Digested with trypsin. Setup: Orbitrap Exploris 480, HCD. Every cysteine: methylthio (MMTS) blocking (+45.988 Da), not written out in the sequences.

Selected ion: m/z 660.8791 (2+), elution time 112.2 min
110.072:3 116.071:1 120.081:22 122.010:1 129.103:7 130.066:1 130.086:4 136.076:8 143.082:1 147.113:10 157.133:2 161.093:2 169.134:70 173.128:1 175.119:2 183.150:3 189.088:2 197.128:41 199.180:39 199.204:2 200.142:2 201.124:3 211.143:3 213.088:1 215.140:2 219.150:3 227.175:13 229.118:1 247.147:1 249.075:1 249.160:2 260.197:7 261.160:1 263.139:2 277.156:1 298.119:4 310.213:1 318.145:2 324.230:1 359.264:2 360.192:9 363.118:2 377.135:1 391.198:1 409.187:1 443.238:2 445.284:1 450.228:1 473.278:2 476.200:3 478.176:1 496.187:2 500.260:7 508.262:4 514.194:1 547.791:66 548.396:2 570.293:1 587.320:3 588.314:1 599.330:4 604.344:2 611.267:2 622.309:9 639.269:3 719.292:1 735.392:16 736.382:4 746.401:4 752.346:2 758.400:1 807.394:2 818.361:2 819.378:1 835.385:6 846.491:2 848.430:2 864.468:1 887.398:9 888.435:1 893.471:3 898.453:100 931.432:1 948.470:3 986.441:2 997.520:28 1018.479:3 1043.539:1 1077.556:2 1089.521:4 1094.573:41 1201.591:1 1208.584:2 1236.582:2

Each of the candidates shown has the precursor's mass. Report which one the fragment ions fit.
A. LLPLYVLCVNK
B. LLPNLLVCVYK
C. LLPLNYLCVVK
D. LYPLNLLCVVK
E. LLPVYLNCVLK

Best fit: E

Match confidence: 0.99
Fragment matches:
* 129.103 = y1-H2O+
* 130.086 = y1-NH3+
* 136.076 = Y immonium
* 147.113 = y1+
* 169.134 = int PV-CO
* 183.150 = int LP-CO
* 197.128 = int PV
* 199.180 = a2+
* 211.143 = int LP
* 227.175 = b2+
* 249.075 = int CV
* 249.160 = int YL-CO
* 260.197 = y2+
* 263.139 = int VY
* 277.156 = int YL
* 310.213 = int LPV
* 324.230 = b3+
* 359.264 = y3+
* 360.192 = int PVY
* 363.118 = int NCV
* 391.198 = int YLN
* 473.278 = int LPVY
* 476.200 = int LNCV
* 508.262 = y4+
* 547.791 = y9++
* 587.320 = int PVYLN
* 622.309 = y5+
* 735.392 = y6+
* 898.453 = y7+
* 997.520 = y8+
* 1043.539 = b9-H2O+
* 1077.556 = y9-NH3+
* 1094.573 = y9+